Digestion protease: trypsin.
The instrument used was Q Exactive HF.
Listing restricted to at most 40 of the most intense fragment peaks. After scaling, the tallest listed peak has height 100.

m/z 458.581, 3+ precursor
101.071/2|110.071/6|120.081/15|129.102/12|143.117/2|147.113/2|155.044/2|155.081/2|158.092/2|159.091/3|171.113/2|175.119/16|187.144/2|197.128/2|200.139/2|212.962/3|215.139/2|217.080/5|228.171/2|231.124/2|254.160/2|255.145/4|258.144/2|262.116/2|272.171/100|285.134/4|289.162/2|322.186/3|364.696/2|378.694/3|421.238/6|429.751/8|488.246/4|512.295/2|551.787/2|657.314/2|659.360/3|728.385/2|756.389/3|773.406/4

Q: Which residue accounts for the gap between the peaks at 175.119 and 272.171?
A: It works out to 97.052, which fits proline (P) (residue mass 97.053).

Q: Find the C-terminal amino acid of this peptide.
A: R, that is, arginine.

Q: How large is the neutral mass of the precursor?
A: Subtract 1.00728 from the m/z and multiply the result by 3: 1372.721 Da.

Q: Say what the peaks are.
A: y1 at 175.119, y2 at 272.171, y4 at 488.246, b2 at 228.171, b4 at 512.295, b5 at 659.360, b6 at 773.406, b9²⁺ at 551.787, y1-NH3 at 158.092, y2-H2O at 254.160, y2-NH3 at 255.145, b6-NH3 at 756.389, b6-NH3²⁺ at 378.694, int(IT-CO) at 187.144, int(IT-H2O) at 197.128, int(IT) at 215.139, int(TD) at 217.080, int(FN) at 262.116, int(HF) at 285.134, imm H at 110.071, imm F at 120.081

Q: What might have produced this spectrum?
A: VKHFFNITDPR, probability 99%

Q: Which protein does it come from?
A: Sideroflexin-2 (SFXN2, Q5EA43), residues 24 to 34.

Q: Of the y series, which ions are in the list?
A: y1, y2 and y4.

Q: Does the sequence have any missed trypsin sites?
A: n = 1; after K2.